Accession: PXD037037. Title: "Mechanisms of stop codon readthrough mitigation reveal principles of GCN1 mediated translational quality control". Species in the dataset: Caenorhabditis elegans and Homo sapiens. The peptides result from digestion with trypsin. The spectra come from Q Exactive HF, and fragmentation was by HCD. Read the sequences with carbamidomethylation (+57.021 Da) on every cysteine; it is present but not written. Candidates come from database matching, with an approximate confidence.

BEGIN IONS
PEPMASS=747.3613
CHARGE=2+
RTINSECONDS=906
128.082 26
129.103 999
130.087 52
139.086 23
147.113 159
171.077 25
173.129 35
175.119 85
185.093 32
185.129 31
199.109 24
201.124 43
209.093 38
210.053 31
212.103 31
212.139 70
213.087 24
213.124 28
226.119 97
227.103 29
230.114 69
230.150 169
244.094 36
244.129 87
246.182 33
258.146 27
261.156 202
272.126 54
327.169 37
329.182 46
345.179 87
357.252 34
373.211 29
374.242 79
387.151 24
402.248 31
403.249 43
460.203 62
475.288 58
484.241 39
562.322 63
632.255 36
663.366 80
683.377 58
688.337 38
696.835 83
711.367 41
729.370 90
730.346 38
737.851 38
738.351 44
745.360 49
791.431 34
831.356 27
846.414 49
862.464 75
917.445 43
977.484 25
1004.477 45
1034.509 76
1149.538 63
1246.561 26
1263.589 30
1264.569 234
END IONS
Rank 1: TKDDGDAQTSTLNK
Certainty: high, 99%
Not ruled out: none
Modified residues: none
Molecular formula: C59H100N18O27
Monoisotopic mass: 1492.7005 Da
Precursor error: +5.0 ppm
Explained intensity: 70%
Backbone bonds with an ion: 13 of 13
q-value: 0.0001
Precursor neutral mass: 1492.708 Da
Ions assigned:
  129.103 y1-H2O
  130.087 y1-NH3
  147.113 y1
  212.103 int. QT-H2O
  212.139 b2-H2O
  213.124 b2-NH3
  230.114 int. QT
  230.150 b2
  244.094 int. GDA
  244.129 y2-NH3
  261.156 y2
  327.169 b3-H2O
  329.182 int. TLN
  345.179 b3
  374.242 y3
  460.203 b4
  475.288 y4
  562.322 y5
  632.255 b6
  663.366 y6
  696.835 y13²⁺
  738.351 p-H2O²⁺
  791.431 y7
  831.356 b8
  862.464 y8
  977.484 y9
  1034.509 y10
  1149.538 y11
  1246.561 y12-H2O
  1264.569 y12